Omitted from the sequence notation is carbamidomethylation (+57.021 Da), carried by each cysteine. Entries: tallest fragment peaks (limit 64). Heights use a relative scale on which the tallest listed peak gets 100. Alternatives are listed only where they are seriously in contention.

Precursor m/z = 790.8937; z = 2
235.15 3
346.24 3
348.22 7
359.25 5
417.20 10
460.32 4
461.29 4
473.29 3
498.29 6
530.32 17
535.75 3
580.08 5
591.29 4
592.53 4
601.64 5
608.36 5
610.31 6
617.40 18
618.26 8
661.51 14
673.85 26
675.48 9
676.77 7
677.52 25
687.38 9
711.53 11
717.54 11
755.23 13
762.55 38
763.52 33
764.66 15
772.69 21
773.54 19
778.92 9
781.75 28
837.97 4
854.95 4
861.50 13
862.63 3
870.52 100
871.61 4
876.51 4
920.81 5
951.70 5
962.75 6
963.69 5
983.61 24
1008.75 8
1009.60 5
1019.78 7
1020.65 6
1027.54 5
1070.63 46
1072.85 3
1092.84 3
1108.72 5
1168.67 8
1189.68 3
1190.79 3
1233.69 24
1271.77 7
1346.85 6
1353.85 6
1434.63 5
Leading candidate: AYLYSLPYHYYK [99%]
Molecular formula: C80H105N15O19; Share of listed intensity explained: 44%; Bond coverage: 9 of 11; Source protein: Acetate kinase (ackA, A6QHP5); Protein positions: 158-169; Taxon: Staphylococcus aureus; Neutral mass: 1579.773 Da; Residues the ladder does not order: A1-Y2, P7-Y8
Peak assignments:
m/z 473.29: y3
m/z 610.31: y4
m/z 870.52: y6
m/z 983.61: y7
m/z 1070.63: y8
m/z 1233.69: y9
m/z 617.40: y9^2
m/z 1346.85: y10
m/z 673.85: y10^2
m/z 235.15: b2
m/z 348.22: b3
m/z 711.53: b6
m/z 1108.72: b9
m/z 1271.77: b10
m/z 1434.63: b11
m/z 781.75: precursor-18^2
m/z 871.61: y6 M+1

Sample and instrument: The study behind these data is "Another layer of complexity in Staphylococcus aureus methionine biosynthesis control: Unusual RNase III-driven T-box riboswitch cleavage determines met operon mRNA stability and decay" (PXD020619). Sample organism: Staphylococcus aureus subsp. aureus str. Newman. Sample details: strain: Newman; material: cells; medium: chemically defined medium without methionine; treatment: methionine addition after methionine deprivation; dose: 10 mM methionine. Proteins were subjected to digestion with trypsin. Expect fragment mass errors of up to 0.5 m/z.